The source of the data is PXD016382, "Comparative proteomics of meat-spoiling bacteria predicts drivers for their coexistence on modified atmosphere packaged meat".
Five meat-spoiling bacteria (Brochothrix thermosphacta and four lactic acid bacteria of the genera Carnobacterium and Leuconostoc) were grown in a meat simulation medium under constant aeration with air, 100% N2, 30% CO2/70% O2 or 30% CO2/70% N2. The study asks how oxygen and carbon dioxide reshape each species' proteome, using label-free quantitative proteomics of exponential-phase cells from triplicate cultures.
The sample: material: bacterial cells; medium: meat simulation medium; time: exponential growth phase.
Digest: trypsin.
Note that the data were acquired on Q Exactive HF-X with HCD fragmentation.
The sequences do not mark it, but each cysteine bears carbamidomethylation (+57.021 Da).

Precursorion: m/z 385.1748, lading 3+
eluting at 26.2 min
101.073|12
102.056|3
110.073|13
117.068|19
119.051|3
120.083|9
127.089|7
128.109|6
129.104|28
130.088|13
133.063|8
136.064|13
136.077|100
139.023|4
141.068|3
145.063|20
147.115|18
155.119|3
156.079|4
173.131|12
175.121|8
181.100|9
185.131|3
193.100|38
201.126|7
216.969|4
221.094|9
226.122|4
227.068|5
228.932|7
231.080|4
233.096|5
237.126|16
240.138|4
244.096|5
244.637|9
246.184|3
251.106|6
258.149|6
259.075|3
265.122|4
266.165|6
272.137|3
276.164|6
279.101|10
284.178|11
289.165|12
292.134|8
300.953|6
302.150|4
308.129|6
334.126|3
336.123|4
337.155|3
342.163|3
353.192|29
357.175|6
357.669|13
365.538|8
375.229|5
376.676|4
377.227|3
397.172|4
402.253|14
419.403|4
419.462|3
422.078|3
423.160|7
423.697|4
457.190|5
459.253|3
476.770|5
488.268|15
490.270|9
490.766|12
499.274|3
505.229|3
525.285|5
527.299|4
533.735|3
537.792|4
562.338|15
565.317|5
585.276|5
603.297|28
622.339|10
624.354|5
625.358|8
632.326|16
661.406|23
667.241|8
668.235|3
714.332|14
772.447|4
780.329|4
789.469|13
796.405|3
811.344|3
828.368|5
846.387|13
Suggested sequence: SGYDQN[Deamidated]GFHK (99%)
Modified residues: deamidation on N6 | Molecular formula: C50H68N14O18 | Monoisotopic mass: 1152.4836 Da | Intensity explained: 43% | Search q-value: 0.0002 | Stretches of unproven order: G7-F8
Peaks accounted for: immonium Q = 101.073, immonium H = 110.073, a2 = 117.068, immonium F = 120.083, y1-H2O = 129.104, y1-NH3 = 130.088, immonium Y = 136.077, b2 = 145.063, y1 = 147.115, y4²⁺ = 244.637, y2-H2O = 266.165, y2 = 284.178, y5²⁺ = 302.150, b3 = 308.129, int. GYD = 336.123, y8³⁺ = 337.155, int. GFH = 342.163, y6-NH3²⁺ = 357.669, b4 = 423.160, y7²⁺ = 423.697, int. N[Deamidated]GFH = 457.190, y4 = 488.268, y8²⁺ = 505.229, y9²⁺ = 533.735, y5 = 603.297, y6-NH3 = 714.332, y7-H2O = 828.368, y7 = 846.387